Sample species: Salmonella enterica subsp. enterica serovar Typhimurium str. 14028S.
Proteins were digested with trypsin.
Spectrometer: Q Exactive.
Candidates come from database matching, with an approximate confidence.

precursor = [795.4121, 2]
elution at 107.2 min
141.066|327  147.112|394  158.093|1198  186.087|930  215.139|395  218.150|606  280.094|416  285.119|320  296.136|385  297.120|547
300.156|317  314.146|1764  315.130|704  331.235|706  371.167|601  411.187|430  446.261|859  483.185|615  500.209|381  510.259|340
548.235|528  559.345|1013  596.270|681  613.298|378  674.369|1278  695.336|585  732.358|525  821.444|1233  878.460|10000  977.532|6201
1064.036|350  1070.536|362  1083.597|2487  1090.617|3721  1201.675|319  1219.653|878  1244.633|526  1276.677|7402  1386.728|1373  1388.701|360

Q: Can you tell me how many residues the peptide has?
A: A total of 15 residues.

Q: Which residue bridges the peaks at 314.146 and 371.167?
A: Gap of 57.021 observed, consistent with residue mass 57.021 for glycine (G).

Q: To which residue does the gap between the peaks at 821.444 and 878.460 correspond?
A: Gap 57.016: glycine (G), residue mass 57.021.

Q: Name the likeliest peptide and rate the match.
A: NAQGELVGFDIDLAK
Certainty: 0.99

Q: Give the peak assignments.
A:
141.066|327[n/a]  147.112|394[y1]  158.093|1198[a2]  186.087|930[b2]  215.139|395[n/a]  218.150|606[y2]  280.094|416[n/a]  285.119|320[n/a]  296.136|385[b3-18]  297.120|547[b3-17]
300.156|317[internal-GEL]  314.146|1764[b3]  315.130|704[internal-QGE]  331.235|706[y3]  371.167|601[b4]  411.187|430[n/a]  446.261|859[y4]  483.185|615[b5-17]  500.209|381[b5]  510.259|340[n/a]
548.235|528[n/a]  559.345|1013[y5]  596.270|681[b6-17]  613.298|378[b6]  674.369|1278[y6]  695.336|585[b7-17]  732.358|525[n/a]  821.444|1233[y7]  878.460|10000[y8]  977.532|6201[y9]
1064.036|350[n/a]  1070.536|362[n/a]  1083.597|2487[n/a]  1090.617|3721[y10]  1201.675|319[n/a]  1219.653|878[y11]  1244.633|526[n/a]  1276.677|7402[y12]  1386.728|1373[y13-18]  1388.701|360[n/a]

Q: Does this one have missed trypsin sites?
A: No missed cleavages.

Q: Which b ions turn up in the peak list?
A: b2, b3, b4, b5 and b6.